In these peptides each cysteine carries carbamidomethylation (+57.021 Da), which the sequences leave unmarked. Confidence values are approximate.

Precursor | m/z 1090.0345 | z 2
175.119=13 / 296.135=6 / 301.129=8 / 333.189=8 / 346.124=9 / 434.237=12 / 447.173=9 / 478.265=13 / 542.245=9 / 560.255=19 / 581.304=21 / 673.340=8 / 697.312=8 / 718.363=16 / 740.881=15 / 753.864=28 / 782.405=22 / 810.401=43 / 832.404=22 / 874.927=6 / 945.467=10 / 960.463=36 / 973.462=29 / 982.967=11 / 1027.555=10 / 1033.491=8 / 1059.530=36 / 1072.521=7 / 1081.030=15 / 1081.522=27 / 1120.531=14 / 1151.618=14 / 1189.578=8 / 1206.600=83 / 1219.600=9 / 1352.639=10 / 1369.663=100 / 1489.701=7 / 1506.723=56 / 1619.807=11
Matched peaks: 175.119 = y1 +R, 333.189 = y3 +SA, 434.237 = y4 +T, 581.304 = y5 +F, 718.363 = y6 +H, 832.404 = y7 +N, 960.463 = y8 +Q, 1059.530 = y9 +V, 1206.600 = y10 +F, 1369.663 = y11 +Y, 1506.723 = y12 +H, 753.864 = y12++, 1619.807 = y13 +L, 874.927 = y14++ +E, 982.967 = y16++ +SE, 1033.491 = y17++ +T, 560.255 = b5, 673.340 = b6 +L, 810.401 = b7 +H, 973.462 = b8 +Y, 1120.531 = b9 +F, 1219.600 = b10 +V, 1189.578 = y10-NH3, 1352.639 = y11-NH3, 1489.701 = y12-NH3, 542.245 = b5-H2O, 782.405 = a7, 945.467 = a8, 1081.030 = parent-H2O++, 1081.522 = parent-NH3++, 301.129 = int HY, 346.124 = int SEE, 447.173 = int TSEE
Best hit: ITSEELHYFVQNHFTSAR (firm)
Calculated mass: 2178.0494 Da | Explained intensity: 91% | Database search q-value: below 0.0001 | Measured neutral mass: 2178.054 Da | Residues whose order the peaks leave open: S3-E4, S16-A17

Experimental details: Organism of origin: Mus musculus. Digestion: trypsin. Instrument = Q Exactive Plus; fragmentation = HCD.